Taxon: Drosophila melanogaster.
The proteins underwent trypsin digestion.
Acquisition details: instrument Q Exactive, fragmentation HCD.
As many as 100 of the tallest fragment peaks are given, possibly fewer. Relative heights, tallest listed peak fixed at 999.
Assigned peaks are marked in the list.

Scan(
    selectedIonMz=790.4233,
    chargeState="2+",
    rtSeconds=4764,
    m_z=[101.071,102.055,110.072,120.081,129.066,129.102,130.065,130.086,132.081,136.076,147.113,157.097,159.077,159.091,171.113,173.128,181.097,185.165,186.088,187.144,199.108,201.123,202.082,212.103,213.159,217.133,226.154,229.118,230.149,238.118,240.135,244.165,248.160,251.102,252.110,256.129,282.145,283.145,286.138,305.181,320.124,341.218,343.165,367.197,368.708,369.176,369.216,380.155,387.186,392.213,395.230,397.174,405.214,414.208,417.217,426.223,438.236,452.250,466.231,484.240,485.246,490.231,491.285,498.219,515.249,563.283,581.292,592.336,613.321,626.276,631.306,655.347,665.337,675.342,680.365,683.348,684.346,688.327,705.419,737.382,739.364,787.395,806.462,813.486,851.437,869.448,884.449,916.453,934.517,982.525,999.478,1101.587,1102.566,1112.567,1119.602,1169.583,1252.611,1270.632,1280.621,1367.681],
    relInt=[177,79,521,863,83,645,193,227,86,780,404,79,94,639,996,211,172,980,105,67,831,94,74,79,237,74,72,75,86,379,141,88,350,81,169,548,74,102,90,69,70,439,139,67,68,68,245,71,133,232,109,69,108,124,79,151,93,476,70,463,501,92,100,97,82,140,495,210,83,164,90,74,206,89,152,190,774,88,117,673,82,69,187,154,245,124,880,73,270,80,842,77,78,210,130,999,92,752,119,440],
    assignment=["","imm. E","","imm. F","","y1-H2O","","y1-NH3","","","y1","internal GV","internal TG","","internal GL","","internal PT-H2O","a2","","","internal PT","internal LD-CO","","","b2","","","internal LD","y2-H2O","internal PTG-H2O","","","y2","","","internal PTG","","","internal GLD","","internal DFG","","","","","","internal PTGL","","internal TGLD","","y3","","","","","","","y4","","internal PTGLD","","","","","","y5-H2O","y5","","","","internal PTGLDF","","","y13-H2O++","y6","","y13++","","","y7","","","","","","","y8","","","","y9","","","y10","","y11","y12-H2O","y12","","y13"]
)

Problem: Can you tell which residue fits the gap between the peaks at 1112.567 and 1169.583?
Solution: The spacing comes out at 57.016. That corresponds to glycine (G), residue mass 57.021.

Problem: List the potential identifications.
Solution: LVPTGLDFGVEGFTK
P(correct): 99%

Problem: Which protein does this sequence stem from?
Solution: LD11307p (Dmel\CG8545, A1Z909), residues 590 to 604.